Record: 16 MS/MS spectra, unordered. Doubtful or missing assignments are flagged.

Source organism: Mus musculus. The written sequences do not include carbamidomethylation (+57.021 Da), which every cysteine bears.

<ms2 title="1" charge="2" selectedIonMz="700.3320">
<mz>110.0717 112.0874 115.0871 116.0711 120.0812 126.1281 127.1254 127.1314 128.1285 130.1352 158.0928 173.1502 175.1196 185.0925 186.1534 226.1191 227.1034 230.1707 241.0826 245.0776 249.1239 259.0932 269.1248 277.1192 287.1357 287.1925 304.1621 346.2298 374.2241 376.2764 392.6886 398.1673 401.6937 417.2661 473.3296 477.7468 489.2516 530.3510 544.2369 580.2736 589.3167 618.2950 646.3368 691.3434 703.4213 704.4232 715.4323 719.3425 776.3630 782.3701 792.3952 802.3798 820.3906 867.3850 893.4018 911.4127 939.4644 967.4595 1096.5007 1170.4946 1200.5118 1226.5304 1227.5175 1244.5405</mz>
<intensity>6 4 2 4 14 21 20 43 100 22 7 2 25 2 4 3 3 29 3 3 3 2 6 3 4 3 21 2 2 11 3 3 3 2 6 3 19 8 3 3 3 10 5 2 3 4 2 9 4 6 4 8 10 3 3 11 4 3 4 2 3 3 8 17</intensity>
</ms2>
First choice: unidentified

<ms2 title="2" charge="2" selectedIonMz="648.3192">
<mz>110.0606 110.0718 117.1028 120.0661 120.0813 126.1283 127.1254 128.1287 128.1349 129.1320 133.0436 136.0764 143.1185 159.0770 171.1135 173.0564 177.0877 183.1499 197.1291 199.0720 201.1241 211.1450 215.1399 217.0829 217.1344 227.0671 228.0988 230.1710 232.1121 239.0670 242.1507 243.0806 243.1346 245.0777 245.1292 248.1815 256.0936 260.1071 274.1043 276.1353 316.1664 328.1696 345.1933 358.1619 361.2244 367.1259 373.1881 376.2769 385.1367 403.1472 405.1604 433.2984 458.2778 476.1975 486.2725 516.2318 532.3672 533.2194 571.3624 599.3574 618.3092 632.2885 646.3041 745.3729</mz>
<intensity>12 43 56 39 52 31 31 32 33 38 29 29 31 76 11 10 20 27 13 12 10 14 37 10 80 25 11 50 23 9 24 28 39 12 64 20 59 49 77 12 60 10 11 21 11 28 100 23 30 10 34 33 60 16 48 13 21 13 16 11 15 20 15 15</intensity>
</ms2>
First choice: unassigned

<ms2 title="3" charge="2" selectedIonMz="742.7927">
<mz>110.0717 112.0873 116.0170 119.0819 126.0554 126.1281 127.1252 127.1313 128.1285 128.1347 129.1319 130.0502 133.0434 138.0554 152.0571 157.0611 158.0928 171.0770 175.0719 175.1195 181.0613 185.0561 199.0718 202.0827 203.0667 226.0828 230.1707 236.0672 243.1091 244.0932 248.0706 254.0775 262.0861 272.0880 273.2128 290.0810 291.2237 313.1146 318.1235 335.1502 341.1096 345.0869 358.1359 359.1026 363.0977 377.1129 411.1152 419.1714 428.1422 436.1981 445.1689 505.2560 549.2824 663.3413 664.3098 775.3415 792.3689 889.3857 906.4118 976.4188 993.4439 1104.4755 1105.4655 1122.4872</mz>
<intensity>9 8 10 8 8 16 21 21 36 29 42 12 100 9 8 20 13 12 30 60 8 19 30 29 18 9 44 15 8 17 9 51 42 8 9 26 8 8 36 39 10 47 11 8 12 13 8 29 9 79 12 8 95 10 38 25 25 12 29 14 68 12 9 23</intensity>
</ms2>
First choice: DSCESNQN[Deamidated]ITCR (98%)
Residues the ladder does not order: D1-S2
Annotated peaks: y1+ at 175.1195, y2+ at 335.1502, y3+ at 436.1981, y4+ at 549.2824, y5+ at 664.3098, y6+ at 792.3689, y7+ at 906.4118, y8+ at 993.4439, y9+ at 1122.4872, b2+ at 203.0667, b3+ at 363.0977, y1-NH3+ at 158.0928, y2-NH3+ at 318.1235, y3-NH3+ at 419.1714, y6-NH3+ at 775.3415, y7-NH3+ at 889.3857, y8-NH3+ at 976.4188, y9-H2O+ at 1104.4755, y9-NH3+ at 1105.4655, b2-H2O+ at 185.0561, b3-H2O+ at 345.0869, a2+ at 175.0719, internal-SN at 202.0827, internal-NQ at 243.1091, internal-QN[Deamidated] at 244.0932, internal-SC at 248.0706, internal-TC at 262.0861, internal-CE at 290.0810, internal-NQN[Deamidated] at 358.1359, internal-SCE-H2O at 359.1026, internal-SCE at 377.1129, internal-SNQN[Deamidated] at 445.1689, imm(R-NH3) at 112.0873, imm(C(cam)) at 133.0434

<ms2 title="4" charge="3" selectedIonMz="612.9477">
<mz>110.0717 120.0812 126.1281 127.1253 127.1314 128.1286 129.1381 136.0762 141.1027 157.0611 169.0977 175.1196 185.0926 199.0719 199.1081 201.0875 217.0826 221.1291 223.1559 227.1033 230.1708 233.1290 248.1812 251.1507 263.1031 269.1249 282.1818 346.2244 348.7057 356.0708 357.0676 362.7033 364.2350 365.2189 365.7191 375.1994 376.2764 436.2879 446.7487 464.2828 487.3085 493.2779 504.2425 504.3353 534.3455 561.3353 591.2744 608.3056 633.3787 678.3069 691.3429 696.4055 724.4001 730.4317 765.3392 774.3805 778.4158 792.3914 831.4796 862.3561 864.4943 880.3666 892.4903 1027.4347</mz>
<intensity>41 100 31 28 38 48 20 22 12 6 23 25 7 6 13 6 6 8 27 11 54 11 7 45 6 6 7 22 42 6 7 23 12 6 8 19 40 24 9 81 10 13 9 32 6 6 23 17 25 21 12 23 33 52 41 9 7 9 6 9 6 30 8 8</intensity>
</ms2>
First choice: HLLEN[Deamidated]TTFN[Deamidated]SSSEAER (99%)
Residues the ladder does not order: H1-L2, A14-E15
Annotated peaks: y1+ at 175.1196, y3+ at 375.1994, y4+ at 504.2425, y5+ at 591.2744, y6+ at 678.3069, y7+ at 765.3392, y8+ at 880.3666, y9+ at 1027.4347, b2+ at 251.1507, b3+ at 364.2350, b4+ at 493.2779, b5+ at 608.3056, y8-H2O+ at 862.3561, b3-H2O+ at 346.2244, b6-H2O+ at 691.3429, b7-H2O+ at 792.3914, a2+ at 223.1559, imm(H) at 110.0717, imm(F) at 120.0812

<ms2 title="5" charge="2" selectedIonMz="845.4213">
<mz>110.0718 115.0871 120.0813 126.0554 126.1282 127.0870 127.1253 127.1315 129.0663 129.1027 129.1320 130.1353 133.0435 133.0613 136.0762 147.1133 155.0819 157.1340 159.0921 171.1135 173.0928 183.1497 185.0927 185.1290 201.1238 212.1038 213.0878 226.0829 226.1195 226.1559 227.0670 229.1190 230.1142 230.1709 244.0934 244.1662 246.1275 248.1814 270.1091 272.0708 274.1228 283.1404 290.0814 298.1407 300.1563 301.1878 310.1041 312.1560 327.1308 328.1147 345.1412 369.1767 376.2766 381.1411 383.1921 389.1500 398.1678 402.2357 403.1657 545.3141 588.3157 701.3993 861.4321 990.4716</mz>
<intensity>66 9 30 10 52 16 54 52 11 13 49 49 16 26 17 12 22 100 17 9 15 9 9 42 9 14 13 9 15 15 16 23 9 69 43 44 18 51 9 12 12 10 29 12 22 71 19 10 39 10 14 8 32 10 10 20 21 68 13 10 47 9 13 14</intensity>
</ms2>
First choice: AIN[Deamidated]QTAVECIWTGPK picked at isotope +1 (90%)
Residues the ladder does not order: A1-I2, Q4-V7
Annotated peaks: y1+ at 147.1133, y2+ at 244.1662, y3+ at 301.1878, y4+ at 402.2357, y5+ at 588.3157, y6+ at 701.3993, y7+ at 861.4321, y8+ at 990.4716, b2+ at 185.1290, b3+ at 300.1563, y1-H2O+ at 129.1027, y2-H2O+ at 226.1559, a2+ at 157.1340, internal-N[Deamidated]QT-H2O at 327.1308, internal-N[Deamidated]QT at 345.1412, internal-VEC at 389.1500, internal-ECI at 403.1657, imm(C(cam)) at 133.0435, imm(W) at 159.0921

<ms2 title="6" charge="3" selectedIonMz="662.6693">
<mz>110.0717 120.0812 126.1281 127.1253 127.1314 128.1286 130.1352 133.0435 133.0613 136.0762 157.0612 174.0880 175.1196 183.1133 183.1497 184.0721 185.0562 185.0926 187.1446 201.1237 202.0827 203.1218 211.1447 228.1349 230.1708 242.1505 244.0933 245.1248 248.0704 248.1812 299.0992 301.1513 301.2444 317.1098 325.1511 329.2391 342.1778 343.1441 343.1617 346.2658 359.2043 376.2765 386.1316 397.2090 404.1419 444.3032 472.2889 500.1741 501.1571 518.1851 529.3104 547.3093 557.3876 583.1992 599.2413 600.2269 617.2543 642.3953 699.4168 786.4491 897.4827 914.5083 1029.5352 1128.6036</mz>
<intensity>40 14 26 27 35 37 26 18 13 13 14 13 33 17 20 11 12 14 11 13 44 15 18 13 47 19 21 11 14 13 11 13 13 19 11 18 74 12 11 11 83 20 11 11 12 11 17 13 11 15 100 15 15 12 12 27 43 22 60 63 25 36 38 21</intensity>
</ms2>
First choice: NSN[Deamidated]SNVIQVDQSGLGLPSR (75%); or N[Deamidated]SNSNVIQVDQSGLGLPSR (20%)
Same sequence; the site is what is uncertain.
Annotated peaks for the leading candidate: y1+ at 175.1196, y3+ at 359.2043, y4+ at 472.2889, y5+ at 529.3104, y6+ at 642.3953, y7+ at 699.4168, y8+ at 786.4491, y9+ at 914.5083, y10+ at 1029.5352, y11+ at 1128.6036, b2+ at 202.0827, b3+ at 317.1098, b4+ at 404.1419, b5+ at 518.1851, b6+ at 617.2543, y2-NH3+ at 245.1248, y3-NH3+ at 342.1778, y4-NH3++ at 228.1349, y9-NH3+ at 897.4827, b2-H2O+ at 184.0721, b2-NH3+ at 185.0562, b3-H2O+ at 299.0992, b4-H2O+ at 386.1316, b5-H2O+ at 500.1741, b5-NH3+ at 501.1571, b6-H2O+ at 599.2413, b6-NH3+ at 600.2269, a2+ at 174.0880, internal-LP-CO at 183.1497, internal-PS at 185.0926, internal-LP at 211.1447, internal-IQ at 242.1505, internal-DQ at 244.0933, internal-SNV at 301.1513, internal-QVD at 343.1617

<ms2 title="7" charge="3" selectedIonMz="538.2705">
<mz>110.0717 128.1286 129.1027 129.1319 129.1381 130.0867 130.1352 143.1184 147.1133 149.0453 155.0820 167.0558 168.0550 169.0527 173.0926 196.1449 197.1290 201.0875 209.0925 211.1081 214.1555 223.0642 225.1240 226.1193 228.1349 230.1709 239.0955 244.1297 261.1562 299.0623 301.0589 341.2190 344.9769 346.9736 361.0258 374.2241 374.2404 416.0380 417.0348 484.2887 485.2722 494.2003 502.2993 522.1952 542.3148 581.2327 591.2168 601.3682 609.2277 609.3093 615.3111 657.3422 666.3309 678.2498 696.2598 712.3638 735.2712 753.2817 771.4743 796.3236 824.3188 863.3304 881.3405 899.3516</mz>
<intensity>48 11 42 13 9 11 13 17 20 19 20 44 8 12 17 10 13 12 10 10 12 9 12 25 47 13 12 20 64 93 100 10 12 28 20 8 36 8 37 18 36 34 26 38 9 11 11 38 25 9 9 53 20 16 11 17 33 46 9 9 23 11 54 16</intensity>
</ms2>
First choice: EASN[Deamidated]HSSGAGLVQINK (99%)
Residues the ladder does not order: E1-A2, S3-A9
Annotated peaks: y1+ at 147.1133, y2+ at 261.1562, y3+ at 374.2404, y4+ at 502.2993, y5+ at 601.3682, y7+ at 771.4743, b2+ at 201.0875, b10+ at 899.3516, y1-H2O+ at 129.1027, y1-NH3+ at 130.0867, y2-NH3+ at 244.1297, y4-H2O+ at 484.2887, y4-NH3+ at 485.2722, b5-H2O+ at 522.1952, b6-H2O+ at 609.2277, b7-H2O+ at 696.2598, b8-H2O+ at 753.2817, b9-H2O+ at 824.3188, b10-H2O+ at 881.3405, a2+ at 173.0926, internal-LVQ at 341.2190, imm(H) at 110.0717

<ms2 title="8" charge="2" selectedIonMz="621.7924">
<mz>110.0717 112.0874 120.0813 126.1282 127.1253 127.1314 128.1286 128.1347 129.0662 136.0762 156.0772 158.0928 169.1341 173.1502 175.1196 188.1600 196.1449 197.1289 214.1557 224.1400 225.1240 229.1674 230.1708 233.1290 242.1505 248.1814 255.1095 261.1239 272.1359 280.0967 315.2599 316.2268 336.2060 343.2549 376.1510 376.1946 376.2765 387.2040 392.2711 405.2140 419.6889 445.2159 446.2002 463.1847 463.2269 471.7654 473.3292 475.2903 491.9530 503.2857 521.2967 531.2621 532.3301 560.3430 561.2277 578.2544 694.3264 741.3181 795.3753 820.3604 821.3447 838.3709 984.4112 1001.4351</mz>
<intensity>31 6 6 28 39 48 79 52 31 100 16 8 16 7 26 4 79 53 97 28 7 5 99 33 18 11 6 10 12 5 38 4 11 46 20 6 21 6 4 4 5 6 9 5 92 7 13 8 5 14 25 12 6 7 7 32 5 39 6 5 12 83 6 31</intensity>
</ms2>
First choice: QIYPYN[Deamidated]SSNR (99%)
Residues the ladder does not order: Q1-I2, S8-N9
Annotated peaks: y1+ at 175.1196, y3+ at 376.1946, y4+ at 463.2269, y5+ at 578.2544, y6+ at 741.3181, y7+ at 838.3709, y7++ at 419.6889, y8+ at 1001.4351, b2+ at 242.1505, b3+ at 405.2140, y1-NH3+ at 158.0928, y2-NH3+ at 272.1359, y4-H2O+ at 445.2159, y4-NH3+ at 446.2002, y5-NH3+ at 561.2277, y7-H2O+ at 820.3604, y7-NH3+ at 821.3447, y8-NH3+ at 984.4112, b2-H2O+ at 224.1400, b2-NH3+ at 225.1240, b3-H2O+ at 387.2040, a2+ at 214.1557, internal-YP-CO at 233.1290, internal-YP at 261.1239, internal-PYN[Deamidated] at 376.1510, internal-PYN[Deamidated]S at 463.1847, imm(R-NH3) at 112.0874, imm(Y) at 136.0762

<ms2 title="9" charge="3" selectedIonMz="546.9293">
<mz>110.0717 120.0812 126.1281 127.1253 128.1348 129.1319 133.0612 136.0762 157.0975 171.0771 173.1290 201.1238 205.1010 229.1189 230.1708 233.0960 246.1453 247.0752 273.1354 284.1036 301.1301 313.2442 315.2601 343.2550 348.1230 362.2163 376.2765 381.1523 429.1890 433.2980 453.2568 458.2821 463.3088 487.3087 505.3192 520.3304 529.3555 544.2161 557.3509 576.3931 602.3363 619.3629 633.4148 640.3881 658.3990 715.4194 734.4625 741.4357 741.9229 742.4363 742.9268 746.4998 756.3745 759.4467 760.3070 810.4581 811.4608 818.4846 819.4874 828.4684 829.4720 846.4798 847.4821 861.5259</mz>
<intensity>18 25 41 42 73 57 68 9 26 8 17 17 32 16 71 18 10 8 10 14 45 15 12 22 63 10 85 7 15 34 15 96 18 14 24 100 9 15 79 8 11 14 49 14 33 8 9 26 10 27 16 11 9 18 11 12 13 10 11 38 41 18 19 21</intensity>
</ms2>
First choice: no reliable match

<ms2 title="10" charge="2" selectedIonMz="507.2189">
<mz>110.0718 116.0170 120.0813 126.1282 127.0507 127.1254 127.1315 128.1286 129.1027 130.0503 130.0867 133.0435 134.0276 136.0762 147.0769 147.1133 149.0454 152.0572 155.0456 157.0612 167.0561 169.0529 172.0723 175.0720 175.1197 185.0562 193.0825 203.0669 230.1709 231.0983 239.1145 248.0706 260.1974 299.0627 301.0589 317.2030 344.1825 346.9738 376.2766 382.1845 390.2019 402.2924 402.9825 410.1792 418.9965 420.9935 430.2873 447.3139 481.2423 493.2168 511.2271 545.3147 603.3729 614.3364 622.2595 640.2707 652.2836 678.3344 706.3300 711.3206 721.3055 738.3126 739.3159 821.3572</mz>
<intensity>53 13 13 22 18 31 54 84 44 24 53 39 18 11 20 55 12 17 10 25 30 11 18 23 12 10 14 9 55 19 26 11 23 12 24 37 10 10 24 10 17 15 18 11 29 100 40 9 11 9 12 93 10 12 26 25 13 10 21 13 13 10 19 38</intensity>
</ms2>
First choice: unknown

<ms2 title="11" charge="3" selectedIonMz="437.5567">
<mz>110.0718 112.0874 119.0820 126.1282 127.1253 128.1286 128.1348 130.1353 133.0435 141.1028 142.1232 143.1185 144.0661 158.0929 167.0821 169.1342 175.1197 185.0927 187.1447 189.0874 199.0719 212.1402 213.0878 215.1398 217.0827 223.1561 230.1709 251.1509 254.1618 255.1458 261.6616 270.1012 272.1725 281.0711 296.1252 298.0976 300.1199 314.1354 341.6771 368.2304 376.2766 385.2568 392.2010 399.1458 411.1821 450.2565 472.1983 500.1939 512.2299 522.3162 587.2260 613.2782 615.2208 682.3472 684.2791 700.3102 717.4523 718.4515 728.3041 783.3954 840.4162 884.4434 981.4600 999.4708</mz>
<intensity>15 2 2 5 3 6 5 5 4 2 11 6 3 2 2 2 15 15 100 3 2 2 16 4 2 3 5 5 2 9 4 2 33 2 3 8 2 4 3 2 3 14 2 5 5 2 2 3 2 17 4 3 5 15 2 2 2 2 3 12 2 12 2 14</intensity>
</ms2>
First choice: TIPN[Deamidated]TTCHLPR (99%)
Residues the ladder does not order: T1-I2
Annotated peaks: y1+ at 175.1197, y2+ at 272.1725, y3+ at 385.2568, y4+ at 522.3162, y4++ at 261.6616, y5+ at 682.3472, y5++ at 341.6771, y6+ at 783.3954, y6++ at 392.2010, y7+ at 884.4434, y8+ at 999.4708, b2+ at 215.1398, y1-NH3+ at 158.0929, y2-H2O+ at 254.1618, y2-NH3+ at 255.1458, y3-NH3+ at 368.2304, y8-H2O+ at 981.4600, a2+ at 187.1447, internal-PN[Deamidated]-CO at 185.0927, internal-N[Deamidated]T-CO at 189.0874, internal-N[Deamidated]T-H2O at 199.0719, internal-PN[Deamidated] at 213.0878, internal-N[Deamidated]T at 217.0827, internal-HL-CO at 223.1561, internal-HL at 251.1509, internal-CH-CO at 270.1012, internal-PN[Deamidated]T-H2O at 296.1252, internal-CH at 298.0976, internal-PN[Deamidated]T at 314.1354, internal-TCH at 399.1458, internal-CHL at 411.1821, internal-TTCH at 500.1939, internal-TCHL at 512.2299, imm(H) at 110.0718, imm(R-NH3) at 112.0874, imm(C(cam)) at 133.0435

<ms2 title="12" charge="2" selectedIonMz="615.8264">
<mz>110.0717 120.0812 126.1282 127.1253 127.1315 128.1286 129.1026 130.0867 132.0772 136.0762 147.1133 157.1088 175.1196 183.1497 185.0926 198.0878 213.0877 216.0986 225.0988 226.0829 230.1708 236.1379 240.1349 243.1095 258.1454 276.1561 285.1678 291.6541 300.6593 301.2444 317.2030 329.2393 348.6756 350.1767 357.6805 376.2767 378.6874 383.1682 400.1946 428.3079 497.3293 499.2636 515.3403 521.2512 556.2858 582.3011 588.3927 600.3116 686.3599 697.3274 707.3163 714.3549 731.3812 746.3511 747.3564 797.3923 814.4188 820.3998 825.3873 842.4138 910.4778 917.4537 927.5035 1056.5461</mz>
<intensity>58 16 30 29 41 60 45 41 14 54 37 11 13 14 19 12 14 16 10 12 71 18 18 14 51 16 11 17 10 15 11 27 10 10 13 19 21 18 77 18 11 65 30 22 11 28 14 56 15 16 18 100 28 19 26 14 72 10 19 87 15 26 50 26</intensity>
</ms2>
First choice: RQN[Deamidated]VTNQLEK (90%); or RQ[Deamidated]NVTNQLEK (5%)
Same sequence; the site is what is uncertain.
Residues the ladder does not order: R1-Q2
Annotated peaks for the leading candidate: y1+ at 147.1133, y2+ at 276.1561, b2+ at 285.1678, b3+ at 400.1946, b4+ at 499.2636, b5+ at 600.3116, b5++ at 300.6593, b6+ at 714.3549, b6++ at 357.6805, b7+ at 842.4138, y1-H2O+ at 129.1026, y1-NH3+ at 130.0867, y2-H2O+ at 258.1454, b3-NH3+ at 383.1682, b5-H2O+ at 582.3011, b5-H2O++ at 291.6541, b6-NH3+ at 697.3274, b6-H2O++ at 348.6756, b7-NH3+ at 825.3873, a6+ at 686.3599, a7+ at 814.4188, internal-TN-H2O at 198.0878, internal-TN at 216.0986, internal-NQ at 243.1095

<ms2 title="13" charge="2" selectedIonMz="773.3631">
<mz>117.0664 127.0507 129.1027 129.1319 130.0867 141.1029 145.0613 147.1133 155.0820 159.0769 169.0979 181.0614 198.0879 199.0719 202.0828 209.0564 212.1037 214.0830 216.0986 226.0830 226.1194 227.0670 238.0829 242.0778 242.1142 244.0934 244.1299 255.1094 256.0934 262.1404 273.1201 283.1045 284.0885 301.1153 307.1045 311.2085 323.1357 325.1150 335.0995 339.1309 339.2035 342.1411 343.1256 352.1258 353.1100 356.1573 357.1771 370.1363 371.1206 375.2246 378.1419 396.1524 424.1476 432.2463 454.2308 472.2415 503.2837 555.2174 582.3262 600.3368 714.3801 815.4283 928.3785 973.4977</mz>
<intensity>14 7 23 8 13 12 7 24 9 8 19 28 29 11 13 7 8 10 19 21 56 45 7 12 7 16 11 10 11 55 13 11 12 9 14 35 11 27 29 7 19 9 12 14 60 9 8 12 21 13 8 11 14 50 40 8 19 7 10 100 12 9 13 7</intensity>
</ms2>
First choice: QN[Deamidated]GSANSATNPAGLDK (98%)
Residues the ladder does not order: Q1-N2, S4-N6, S7-A8
Annotated peaks: y1+ at 147.1133, y2+ at 262.1404, y3+ at 375.2246, y4+ at 432.2463, y5+ at 503.2837, y6+ at 600.3368, y7+ at 714.3801, y8+ at 815.4283, y10+ at 973.4977, b2+ at 244.0934, b3+ at 301.1153, y1-H2O+ at 129.1027, y1-NH3+ at 130.0867, y2-H2O+ at 244.1299, y6-H2O+ at 582.3262, b2-H2O+ at 226.0830, b2-NH3+ at 227.0670, b3-H2O+ at 283.1045, b3-NH3+ at 284.0885, b4-H2O+ at 370.1363, b4-NH3+ at 371.1206, b6-H2O+ at 555.2174, b10-H2O+ at 928.3785, a2+ at 216.0986, a3+ at 273.1201, internal-GS-CO at 117.0664, internal-GS-H2O at 127.0507, internal-PA-CO at 141.1029, internal-GS at 145.0613, internal-SA at 159.0769, internal-PA at 169.0979, internal-NS at 202.0828, internal-NP at 212.1037, internal-PAG at 226.1194, internal-PAGL at 339.2035, internal-AGLD at 357.1771, internal-PAGLD at 454.2308

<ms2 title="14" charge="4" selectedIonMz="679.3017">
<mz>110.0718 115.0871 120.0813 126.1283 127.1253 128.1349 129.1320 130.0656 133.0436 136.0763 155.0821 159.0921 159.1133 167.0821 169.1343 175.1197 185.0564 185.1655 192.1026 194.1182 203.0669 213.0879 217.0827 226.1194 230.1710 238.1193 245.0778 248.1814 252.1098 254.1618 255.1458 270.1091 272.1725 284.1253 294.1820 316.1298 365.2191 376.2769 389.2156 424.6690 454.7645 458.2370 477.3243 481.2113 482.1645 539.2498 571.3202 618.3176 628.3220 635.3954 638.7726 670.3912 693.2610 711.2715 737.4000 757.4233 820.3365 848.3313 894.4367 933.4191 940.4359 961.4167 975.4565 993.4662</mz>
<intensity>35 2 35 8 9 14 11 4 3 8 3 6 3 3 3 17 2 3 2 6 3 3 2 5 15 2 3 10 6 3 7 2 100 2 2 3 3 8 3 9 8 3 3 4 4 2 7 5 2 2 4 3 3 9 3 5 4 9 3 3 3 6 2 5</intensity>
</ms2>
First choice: none found

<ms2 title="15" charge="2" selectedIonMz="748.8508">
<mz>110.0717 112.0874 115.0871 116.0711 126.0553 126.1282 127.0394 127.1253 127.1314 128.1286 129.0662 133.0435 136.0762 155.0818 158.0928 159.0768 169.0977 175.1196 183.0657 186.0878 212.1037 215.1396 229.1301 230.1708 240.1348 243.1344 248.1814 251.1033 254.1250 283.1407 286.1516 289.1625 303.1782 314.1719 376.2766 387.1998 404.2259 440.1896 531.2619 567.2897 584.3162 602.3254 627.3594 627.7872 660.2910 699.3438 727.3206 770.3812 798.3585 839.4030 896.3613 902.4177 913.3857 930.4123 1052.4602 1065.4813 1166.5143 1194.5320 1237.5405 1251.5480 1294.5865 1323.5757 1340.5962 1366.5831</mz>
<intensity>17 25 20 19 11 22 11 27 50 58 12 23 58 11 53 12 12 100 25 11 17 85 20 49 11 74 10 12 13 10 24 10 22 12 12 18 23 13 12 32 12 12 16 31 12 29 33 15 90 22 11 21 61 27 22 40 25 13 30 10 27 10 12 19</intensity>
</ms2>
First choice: IEANRN[Deamidated]ACYTGAR (99%)
Residues the ladder does not order: I1-E2, N4-R5
Annotated peaks: y1+ at 175.1196, y3+ at 303.1782, y4+ at 404.2259, y5+ at 567.2897, y6+ at 727.3206, y7+ at 798.3585, y8+ at 913.3857, y11++ at 627.7872, b2+ at 243.1344, b3+ at 314.1719, b5+ at 584.3162, b6+ at 699.3438, b7+ at 770.3812, b8+ at 930.4123, b10+ at 1194.5320, b11+ at 1251.5480, y1-NH3+ at 158.0928, y2-NH3+ at 229.1301, y3-NH3+ at 286.1516, y4-NH3+ at 387.1998, y8-NH3+ at 896.3613, y9-NH3+ at 1052.4602, y10-NH3+ at 1166.5143, y11-NH3+ at 1237.5405, y12-NH3+ at 1366.5831, a2+ at 215.1396, a8+ at 902.4177, internal-GA at 129.0662, internal-TG at 159.0768, internal-AN at 186.0878, imm(R-NH3) at 112.0874, imm(C(cam)) at 133.0435, imm(Y) at 136.0762

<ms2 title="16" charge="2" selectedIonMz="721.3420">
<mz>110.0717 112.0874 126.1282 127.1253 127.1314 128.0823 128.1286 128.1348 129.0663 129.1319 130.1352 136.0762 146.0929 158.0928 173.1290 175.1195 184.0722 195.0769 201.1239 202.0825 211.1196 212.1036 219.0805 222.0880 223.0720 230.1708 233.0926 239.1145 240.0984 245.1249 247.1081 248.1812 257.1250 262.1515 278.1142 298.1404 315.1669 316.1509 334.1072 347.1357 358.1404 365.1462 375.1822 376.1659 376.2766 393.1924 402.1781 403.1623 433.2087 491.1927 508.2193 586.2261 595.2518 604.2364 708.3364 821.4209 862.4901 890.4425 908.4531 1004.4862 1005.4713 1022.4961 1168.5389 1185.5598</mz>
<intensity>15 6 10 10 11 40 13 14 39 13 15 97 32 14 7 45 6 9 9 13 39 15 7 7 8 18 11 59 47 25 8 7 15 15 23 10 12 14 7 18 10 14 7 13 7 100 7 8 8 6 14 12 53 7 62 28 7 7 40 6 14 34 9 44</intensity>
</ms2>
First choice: QQYNSLLSN[Deamidated]MSR (99%)
Residues the ladder does not order: none
Annotated peaks: y1+ at 175.1195, y2+ at 262.1515, y3+ at 393.1924, y4+ at 508.2193, y5+ at 595.2518, y6+ at 708.3364, y7+ at 821.4209, y8+ at 908.4531, y9+ at 1022.4961, y10+ at 1185.5598, b2+ at 257.1250, y1-NH3+ at 158.0928, y2-NH3+ at 245.1249, y3-H2O+ at 375.1822, y3-NH3+ at 376.1659, y4-NH3+ at 491.1927, y8-H2O+ at 890.4425, y9-H2O+ at 1004.4862, y9-NH3+ at 1005.4713, y10-NH3+ at 1168.5389, b2-H2O+ at 239.1145, b2-NH3+ at 240.0984, b3-H2O+ at 402.1781, b3-NH3+ at 403.1623, b5-NH3+ at 604.2364, internal-SL-CO at 173.1290, internal-NS-H2O at 184.0722, internal-SL at 201.1239, internal-NS at 202.0825, internal-MS at 219.0805, internal-YN at 278.1142, internal-LSN[Deamidated]-H2O at 298.1404, internal-NSL at 315.1669, internal-LSN[Deamidated] at 316.1509, internal-SN[Deamidated]M at 334.1072, internal-YNS-H2O at 347.1357, internal-YNS at 365.1462, imm(R-NH3) at 112.0874, imm(Y) at 136.0762